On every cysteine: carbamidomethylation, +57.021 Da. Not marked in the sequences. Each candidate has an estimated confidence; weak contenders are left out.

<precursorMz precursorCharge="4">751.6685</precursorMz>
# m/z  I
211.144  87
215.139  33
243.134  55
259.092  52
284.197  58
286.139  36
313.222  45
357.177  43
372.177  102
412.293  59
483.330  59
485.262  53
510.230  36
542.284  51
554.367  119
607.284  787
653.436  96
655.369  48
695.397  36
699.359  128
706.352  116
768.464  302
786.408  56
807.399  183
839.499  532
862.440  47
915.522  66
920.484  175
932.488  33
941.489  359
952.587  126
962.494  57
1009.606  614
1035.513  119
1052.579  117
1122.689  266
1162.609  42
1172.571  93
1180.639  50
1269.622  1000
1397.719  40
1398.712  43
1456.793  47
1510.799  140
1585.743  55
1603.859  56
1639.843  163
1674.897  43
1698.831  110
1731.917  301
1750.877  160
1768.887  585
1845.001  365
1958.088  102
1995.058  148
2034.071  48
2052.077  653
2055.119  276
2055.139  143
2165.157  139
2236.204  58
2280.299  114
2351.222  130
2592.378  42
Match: KAIVAAVDALGLLEEIKPHDLTVPYGDR
Confidence: secure, 99%
Formula: C136H223N35O41
Theoretical neutral mass: 3002.6441 Da
Precursor mass error: +0.3 ppm
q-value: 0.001
Neutral mass: 3002.645 Da
Residues the ladder does not order: K1-I3, Y25-R28
Assignments:
  510.230 y4
  607.284 y5
  706.352 y6
  807.399 y7
  920.484 y8
  1035.513 y9
  1172.571 y10
  1269.622 y11
  1397.719 y12
  699.359 y12²⁺
  1510.799 y13
  1639.843 y14
  1768.887 y15
  941.489 y16²⁺
  1995.058 y17
  2052.077 y18
  2165.157 y19
  2236.204 y20
  2351.222 y21
  2592.378 y24
  313.222 b3
  412.293 b4
  483.330 b5
  554.367 b6
  653.436 b7
  768.464 b8
  839.499 b9
  952.587 b10
  1009.606 b11
  1122.689 b12
  695.397 b20³⁺
  1750.877 y15-H2O
  932.488 y16-H2O²⁺
  2034.071 y18-H2O
  2280.299 b22-H2O
  215.139 internal LT
  243.134 internal LE
  259.092 internal EE
  284.197 internal AIV
  286.139 internal AVD
  357.177 internal AAVD
  372.177 internal LEE
  485.262 internal LLEE
  1398.712 y12+i

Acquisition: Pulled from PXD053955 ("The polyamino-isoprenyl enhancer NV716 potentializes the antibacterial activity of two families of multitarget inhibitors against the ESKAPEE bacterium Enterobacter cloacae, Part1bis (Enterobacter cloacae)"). The material is from Enterobacter cloacae. Recorded for this sample: strain: ATCC 23355; material: cell lysate; extract: streptavidin enrichment of click-labelled proteins. The digesting enzyme was trypsin. Instrument used: Q Exactive Plus. Processing: isotope clusters collapsed and converted to charge 1; other peaks left as measured.